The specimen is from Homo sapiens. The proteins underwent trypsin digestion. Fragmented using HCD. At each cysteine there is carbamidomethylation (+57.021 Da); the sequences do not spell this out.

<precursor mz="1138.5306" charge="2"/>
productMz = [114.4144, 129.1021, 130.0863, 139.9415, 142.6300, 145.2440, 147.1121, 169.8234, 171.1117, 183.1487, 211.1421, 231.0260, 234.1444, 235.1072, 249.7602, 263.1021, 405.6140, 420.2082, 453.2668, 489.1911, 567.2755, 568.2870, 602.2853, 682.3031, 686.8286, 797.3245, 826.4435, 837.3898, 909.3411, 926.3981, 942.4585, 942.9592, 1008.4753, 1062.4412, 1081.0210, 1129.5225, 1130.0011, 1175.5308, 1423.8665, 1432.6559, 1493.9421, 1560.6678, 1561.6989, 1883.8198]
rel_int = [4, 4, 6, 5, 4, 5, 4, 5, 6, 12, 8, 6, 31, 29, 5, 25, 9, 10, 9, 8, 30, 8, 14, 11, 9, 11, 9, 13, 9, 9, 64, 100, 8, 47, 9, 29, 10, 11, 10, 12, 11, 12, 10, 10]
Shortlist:
1) DFEPILEQQIHQDDFGESK at M+1, 90%
Calculated monoisotopic mass: 2274.0441 Da | Intensity explained: 71% | Bond coverage: 11 of 18 | Precursor neutral mass: 2275.047 Da (M+1 peak) | Order not shown by the fragments: D1-F2, P4-I5, L6-Q9, H11-Q12, G16-E17
Peak assignments: y1 +K 147.1121 | y2 +S 234.1444 | y4 +GE 420.2082 | y5 +F 567.2755 | y6 +D 682.3031 | y7 +D 797.3245 | y9 +HQ 1062.4412 | y10 +I 1175.5308 | y14++ 837.3898 | y16++ +PI 942.4585 | b2 +DF 263.1021 | b5 +EPI 602.2853 | y1-H2O 129.1021 | y1-NH3 130.0863 | a2 235.1072 | prec-NH3++ 1129.5225 | int. PI-CO 183.1487 | int. PI 211.1421 | int. EPIL 453.2668 | y16++ 13C 942.9592